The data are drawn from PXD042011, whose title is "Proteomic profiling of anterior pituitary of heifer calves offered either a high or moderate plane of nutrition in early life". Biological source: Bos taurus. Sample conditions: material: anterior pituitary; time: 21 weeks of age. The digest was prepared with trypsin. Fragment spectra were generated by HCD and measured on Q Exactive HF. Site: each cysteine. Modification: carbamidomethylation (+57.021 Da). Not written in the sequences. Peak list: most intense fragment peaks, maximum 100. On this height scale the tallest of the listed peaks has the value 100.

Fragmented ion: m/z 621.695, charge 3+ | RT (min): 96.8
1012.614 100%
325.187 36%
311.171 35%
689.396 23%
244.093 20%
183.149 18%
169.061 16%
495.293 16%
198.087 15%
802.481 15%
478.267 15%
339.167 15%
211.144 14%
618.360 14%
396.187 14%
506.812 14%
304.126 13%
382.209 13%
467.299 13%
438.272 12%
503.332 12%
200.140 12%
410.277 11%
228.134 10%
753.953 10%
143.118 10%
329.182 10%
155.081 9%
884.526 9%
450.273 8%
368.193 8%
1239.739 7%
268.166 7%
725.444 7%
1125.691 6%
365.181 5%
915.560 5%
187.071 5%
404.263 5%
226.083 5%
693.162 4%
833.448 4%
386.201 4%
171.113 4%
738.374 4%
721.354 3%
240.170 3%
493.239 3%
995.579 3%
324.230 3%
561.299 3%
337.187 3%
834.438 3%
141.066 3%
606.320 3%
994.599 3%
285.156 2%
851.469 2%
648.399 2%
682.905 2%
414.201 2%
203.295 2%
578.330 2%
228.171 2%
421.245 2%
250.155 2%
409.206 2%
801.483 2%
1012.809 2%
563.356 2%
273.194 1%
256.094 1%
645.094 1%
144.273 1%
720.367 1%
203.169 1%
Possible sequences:
1. EGGLGPLNIPLLADVTRK (prob. 99%)
Modifications: none; Explained intensity: 71%; Taxon: Bos taurus; Order not shown by the fragments: E1-G2, P6-L7, T16-K18
Fragment assignments: {"404.263": "y3 +TRK", "503.332": "y4 +V", "618.360": "y5 +D", "689.396": "y6 +A", "802.481": "y7 +L", "915.560": "y8 +L", "1012.614": "y9 +P", "506.812": "y9++", "1125.691": "y10 +I", "563.356": "y10++", "1239.739": "y11 +N", "725.444": "y13++ +PL", "753.953": "y14++ +G", "187.071": "b2 +EG", "244.093": "b3 +G", "414.201": "b5 +LG", "738.374": "b8 +PLN", "851.469": "b9 +I", "994.599": "y9-H2O", "995.579": "y9-NH3", "801.483": "y15-H2O++", "169.061": "b2-H2O", "226.083": "b3-H2O", "339.167": "b4-H2O", "396.187": "b5-H2O", "493.239": "b6-H2O", "606.320": "b7-H2O", "720.367": "b8-H2O", "721.354": "b8-NH3", "833.448": "b9-H2O", "834.438": "b9-NH3", "386.201": "a5", "143.118": "int. GL-CO", "155.081": "int. GP", "171.113": "int. GL", "183.149": "int. PL-CO", "200.140": "int. LN-CO", "211.144": "int. PL", "228.134": "int. LN", "268.166": "int. LGP", "285.156": "int. GGLG", "324.230": "int. IPL", "325.187": "int. PLN", "382.209": "int. GPLN", "438.272": "int. PLNI"}